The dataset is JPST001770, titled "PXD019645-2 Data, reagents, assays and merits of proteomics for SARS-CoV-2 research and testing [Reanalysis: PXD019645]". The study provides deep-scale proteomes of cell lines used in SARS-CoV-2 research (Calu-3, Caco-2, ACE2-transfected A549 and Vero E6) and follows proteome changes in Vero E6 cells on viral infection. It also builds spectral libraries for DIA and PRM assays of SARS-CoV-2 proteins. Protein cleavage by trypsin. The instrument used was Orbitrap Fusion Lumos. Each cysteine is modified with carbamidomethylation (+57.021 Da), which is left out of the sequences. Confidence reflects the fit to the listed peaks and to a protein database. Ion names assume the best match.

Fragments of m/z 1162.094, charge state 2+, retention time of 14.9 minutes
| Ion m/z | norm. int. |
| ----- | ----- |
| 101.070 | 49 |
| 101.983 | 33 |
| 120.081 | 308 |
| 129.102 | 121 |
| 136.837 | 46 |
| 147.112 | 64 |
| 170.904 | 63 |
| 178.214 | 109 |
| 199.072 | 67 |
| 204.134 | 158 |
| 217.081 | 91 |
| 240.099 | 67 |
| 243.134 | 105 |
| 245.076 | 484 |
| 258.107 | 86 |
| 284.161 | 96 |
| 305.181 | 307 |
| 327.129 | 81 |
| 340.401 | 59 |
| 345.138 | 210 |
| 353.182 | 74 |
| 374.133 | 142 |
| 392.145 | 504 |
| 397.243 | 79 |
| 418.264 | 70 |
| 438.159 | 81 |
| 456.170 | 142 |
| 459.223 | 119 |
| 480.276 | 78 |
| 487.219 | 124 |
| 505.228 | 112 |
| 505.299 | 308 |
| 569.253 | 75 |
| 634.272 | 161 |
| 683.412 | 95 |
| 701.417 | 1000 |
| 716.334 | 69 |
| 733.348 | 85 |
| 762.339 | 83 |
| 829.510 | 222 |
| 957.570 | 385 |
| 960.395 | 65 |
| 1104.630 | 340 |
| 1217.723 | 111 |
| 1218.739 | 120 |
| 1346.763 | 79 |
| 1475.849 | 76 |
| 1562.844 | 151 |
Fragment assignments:
mz,ion
147.112,y1
204.134,y2
305.181,y3
418.264,y4
505.299,y5
701.417,y7
829.510,y8
957.570,y10
1104.630,y11
1217.723,y12
245.076,b2
392.145,b3
505.228,b4
634.272,b5
129.102,y1-H2O
683.412,y7-H2O
374.133,b3-H2O
487.219,b4-H2O
960.395,b8-H2O
217.081,a2
240.099,EQ-H2O internal
243.134,LE internal
258.107,EQ internal
284.161,PVS internal
327.129,EQS-H2O internal
345.138,EQS internal
397.243,PVSL internal
101.070,Q immonium
120.081,F immonium
Candidates:
1. EDFLEQSEQLFGAKPVSLTGK [0.99]
PTMs: none
Formula: C104H163N25O35
Share of listed intensity explained: 79%
Bond coverage: 14 of 20
Residues the ladder does not order: E1-D2, Q6-Q9, G12-A13, P15-V16